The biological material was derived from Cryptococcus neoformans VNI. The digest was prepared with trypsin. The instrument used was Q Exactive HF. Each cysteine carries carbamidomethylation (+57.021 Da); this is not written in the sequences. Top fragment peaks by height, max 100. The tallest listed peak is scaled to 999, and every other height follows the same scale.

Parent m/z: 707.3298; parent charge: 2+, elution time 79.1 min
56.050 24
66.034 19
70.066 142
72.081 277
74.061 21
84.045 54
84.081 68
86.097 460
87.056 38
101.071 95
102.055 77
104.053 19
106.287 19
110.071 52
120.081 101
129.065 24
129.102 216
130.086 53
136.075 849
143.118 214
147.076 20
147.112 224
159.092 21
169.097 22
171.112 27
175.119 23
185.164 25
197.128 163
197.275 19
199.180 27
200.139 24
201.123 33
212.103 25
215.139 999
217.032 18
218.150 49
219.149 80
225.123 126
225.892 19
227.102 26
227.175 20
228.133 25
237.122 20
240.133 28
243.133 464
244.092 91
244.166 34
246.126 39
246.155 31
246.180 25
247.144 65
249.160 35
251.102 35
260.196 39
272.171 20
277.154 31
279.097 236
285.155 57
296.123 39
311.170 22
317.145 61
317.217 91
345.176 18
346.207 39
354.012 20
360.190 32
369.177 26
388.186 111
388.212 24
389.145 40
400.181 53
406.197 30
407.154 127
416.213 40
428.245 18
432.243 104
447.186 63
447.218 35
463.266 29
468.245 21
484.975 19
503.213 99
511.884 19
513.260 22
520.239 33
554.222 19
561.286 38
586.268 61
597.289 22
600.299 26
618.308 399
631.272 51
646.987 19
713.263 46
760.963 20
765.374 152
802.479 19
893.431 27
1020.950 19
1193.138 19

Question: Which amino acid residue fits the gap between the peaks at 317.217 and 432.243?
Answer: Gap 115.026: aspartate (D), residue mass 115.027.

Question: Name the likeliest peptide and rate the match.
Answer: EIYDQFGEDGLK (0.99)

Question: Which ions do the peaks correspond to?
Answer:
mz,ion
84.045,E-H2O immonium
84.081,K-NH3 immonium
86.097,L/I immonium
101.071,Q immonium
102.055,a1
120.081,F immonium
129.102,y1-H2O
130.086,y1-NH3
136.075,Y immonium
143.118,internal-GL-CO
147.112,y1
171.112,internal-GL
215.139,a2
225.123,b2-H2O
243.133,b2
244.092,internal-DQ
249.160,internal-IY-CO
251.102,internal-YD-CO
260.196,y2
277.154,internal-IY
279.097,internal-YD
317.217,y3
388.186,b3-H2O
406.197,b3
407.154,internal-YDQ
432.243,y4
447.218,y8++
503.213,b4-H2O
520.239,internal-IYDQ
554.222,internal-YDQF
561.286,y5
586.268,y10++
600.299,y6-H2O
618.308,y6
631.272,b5-H2O
765.374,y7
893.431,y8

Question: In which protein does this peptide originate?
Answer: Chaperone regulator (CNAG_06106, J9VY39), residues 67 to 78.

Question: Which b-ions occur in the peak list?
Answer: b2 and b3.